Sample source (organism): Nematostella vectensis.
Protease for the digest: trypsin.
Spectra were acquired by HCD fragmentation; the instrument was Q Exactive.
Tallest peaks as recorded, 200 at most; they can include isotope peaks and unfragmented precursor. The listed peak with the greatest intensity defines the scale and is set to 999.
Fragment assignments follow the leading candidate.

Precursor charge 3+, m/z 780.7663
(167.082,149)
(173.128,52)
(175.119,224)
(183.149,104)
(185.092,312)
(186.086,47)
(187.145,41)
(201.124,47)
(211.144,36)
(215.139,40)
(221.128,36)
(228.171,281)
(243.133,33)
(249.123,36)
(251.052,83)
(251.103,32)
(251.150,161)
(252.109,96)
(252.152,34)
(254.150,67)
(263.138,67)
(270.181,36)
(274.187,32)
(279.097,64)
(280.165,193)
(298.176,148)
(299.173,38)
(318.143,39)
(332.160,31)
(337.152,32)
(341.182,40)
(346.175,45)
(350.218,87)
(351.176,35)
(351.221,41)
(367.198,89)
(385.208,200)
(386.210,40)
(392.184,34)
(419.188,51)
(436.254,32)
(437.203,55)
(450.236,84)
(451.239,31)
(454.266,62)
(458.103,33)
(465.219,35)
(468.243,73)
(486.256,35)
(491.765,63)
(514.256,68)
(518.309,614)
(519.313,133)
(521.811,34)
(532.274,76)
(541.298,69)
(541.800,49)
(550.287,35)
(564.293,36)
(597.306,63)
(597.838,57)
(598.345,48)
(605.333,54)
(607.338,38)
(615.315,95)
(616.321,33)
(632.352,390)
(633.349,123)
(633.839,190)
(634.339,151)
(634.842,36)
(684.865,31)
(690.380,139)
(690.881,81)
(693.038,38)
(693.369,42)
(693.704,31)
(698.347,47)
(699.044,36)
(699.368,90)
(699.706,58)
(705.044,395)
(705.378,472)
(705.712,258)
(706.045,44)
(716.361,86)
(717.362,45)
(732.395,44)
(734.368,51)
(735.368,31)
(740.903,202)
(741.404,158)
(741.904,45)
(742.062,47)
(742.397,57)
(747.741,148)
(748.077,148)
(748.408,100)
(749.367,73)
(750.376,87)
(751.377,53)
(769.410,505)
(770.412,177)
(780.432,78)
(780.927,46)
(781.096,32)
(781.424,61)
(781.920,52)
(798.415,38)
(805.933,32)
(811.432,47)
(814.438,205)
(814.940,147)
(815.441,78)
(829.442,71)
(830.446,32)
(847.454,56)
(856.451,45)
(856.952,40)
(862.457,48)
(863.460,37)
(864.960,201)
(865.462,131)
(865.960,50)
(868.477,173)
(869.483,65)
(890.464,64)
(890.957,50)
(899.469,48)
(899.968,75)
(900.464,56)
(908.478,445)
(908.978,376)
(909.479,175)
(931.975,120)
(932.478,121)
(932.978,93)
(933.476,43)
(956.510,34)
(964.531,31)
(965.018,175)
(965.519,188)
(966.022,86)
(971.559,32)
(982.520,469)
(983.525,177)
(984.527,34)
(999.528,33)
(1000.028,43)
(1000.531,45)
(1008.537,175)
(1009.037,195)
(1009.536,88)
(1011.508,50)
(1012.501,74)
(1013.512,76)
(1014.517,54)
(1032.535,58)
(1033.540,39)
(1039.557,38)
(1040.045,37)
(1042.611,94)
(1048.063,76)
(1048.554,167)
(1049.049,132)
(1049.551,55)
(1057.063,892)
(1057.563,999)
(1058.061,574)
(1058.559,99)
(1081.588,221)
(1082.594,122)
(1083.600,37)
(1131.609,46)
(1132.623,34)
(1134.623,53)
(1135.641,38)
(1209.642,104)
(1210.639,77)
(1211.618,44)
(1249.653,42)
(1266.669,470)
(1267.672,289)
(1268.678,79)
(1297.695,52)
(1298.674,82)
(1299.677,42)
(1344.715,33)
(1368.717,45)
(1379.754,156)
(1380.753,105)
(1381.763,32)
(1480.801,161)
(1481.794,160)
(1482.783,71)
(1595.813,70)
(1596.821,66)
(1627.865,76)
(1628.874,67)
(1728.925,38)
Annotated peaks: int. PS-H2O at 167.082, int. SI-CO at 173.128, y1 at 175.119, int. PS at 185.092, int. GQ at 186.086, int. TL-CO at 187.145, int. SI at 201.124, b2-NH3 at 211.144, int. TL at 215.139, int. TF-CO at 221.128, b2 at 228.171, int. TF at 249.123, int. HN at 252.109, y2 at 274.187, b6-NH3^2 at 298.176, int. LGQ at 299.173, int. NVH at 351.176, y6^2 at 385.208, int. STFT at 437.203, int. NVHN at 465.219, int. PSIST at 486.256, y8^2 at 491.765, y4 at 518.309, y4 isotope at 519.313, y9^2 at 541.298, y9^2 isotope at 541.800, y10^2 at 605.333, y5 at 632.352, y5 isotope at 633.349, y11^2 at 633.839, y11^2 isotope at 634.339, y11^2 2nd isotope at 634.842, y12^2 at 690.380, y12^2 isotope at 690.881, y19^3 at 705.044, y19^3 isotope at 705.378, y19^3 2nd isotope at 705.712, y19^3 3rd isotope at 706.045, y13-NH3^2 at 732.395, y13^2 at 740.903, y13^2 isotope at 741.404, y13^2 2nd isotope at 741.904, y20^3 at 747.741, y20^3 isotope at 748.077, y20^3 2nd isotope at 748.408, y6 at 769.410, y6 isotope at 770.412, y14-NH3^2 at 805.933, y14^2 at 814.438, y14^2 isotope at 814.940, y14^2 2nd isotope at 815.441, y15-NH3^2 at 856.451, y15-NH3^2 isotope at 856.952, y15^2 at 864.960, y15^2 isotope at 865.462, y15^2 2nd isotope at 865.960, y7 at 868.477, y7 isotope at 869.483, y16-H2O^2 at 899.469, y16-NH3^2 at 899.968, y16-NH3^2 isotope at 900.464, y16^2 at 908.478, y16^2 isotope at 908.978, y16^2 2nd isotope at 909.479, y17-NH3^2 at 956.510, y17^2 at 965.018, y17^2 isotope at 965.519, y17^2 2nd isotope at 966.022, y8 at 982.520, y8 isotope at 983.525, y8 2nd isotope at 984.527, y18-H2O^2 at 999.528, y18-H2O^2 isotope at 1000.028, y18-H2O^2 2nd isotope at 1000.531, y18^2 at 1008.537, y18^2 isotope at 1009.037, y18^2 2nd isotope at 1009.536, y19-H2O^2 at 1048.063, y19-NH3^2 at 1048.554, y19-NH3^2 isotope at 1049.049, y19-NH3^2 2nd isotope at 1049.551, y19^2 at 1057.063, y19^2 isotope at 1057.563, y19^2 2nd isotope at 1058.061, y19^2 3rd isotope at 1058.559, y9 at 1081.588, y9 isotope at 1082.594, y9 2nd isotope at 1083.600, y10 at 1209.642, y10 isotope at 1210.639, y11-NH3 at 1249.653, y11 at 1266.669, y11 isotope at 1267.672, y11 2nd isotope at 1268.678, y12 at 1379.754, y12 isotope at 1380.753, y12 2nd isotope at 1381.763, y13 at 1480.801, y13 isotope at 1481.794, y14 at 1627.865, y14 isotope at 1628.874, y15 at 1728.925
Peptide call: VKPSISTFTLGQVNVHNPFVR (very high)
Molecular formula: C107H170N30O29; Calculated mass: 2339.2750 Da; Mass error: +0.9 ppm; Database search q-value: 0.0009; Protein's organism: Nematostella vectensis; Residues the ladder does not order: P18-F19